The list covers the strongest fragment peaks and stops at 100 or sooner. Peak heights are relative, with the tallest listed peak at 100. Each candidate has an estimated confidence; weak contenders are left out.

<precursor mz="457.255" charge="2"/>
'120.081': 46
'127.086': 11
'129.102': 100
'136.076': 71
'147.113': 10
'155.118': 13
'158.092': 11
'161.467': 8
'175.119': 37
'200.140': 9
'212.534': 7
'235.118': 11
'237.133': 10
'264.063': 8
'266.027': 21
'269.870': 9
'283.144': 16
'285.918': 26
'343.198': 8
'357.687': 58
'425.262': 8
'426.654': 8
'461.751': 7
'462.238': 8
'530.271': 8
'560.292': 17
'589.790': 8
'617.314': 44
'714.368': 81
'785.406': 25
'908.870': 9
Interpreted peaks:
| m/z | ion |
|---|---|
| 175.119 | y1 +R |
| 560.292 | y4 +AWQ |
| 617.314 | y5 +G |
| 714.368 | y6 +P |
| 357.687 | y6 2+ |
| 785.406 | y7 +A |
| 200.140 | b2 +KA |
| 158.092 | y1-NH3 |
Match: KAPGAWQR (very high)
Calculated mass: 912.4930 Da
Bond coverage: 5 of 7
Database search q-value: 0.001
From protein: Uncharacterized protein (PTSG_02304, F2U1T7)
Location: 553-560
Protein's organism: Salpingoeca rosetta

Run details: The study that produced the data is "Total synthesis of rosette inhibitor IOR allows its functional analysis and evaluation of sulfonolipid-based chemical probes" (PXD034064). The digesting enzyme was trypsin.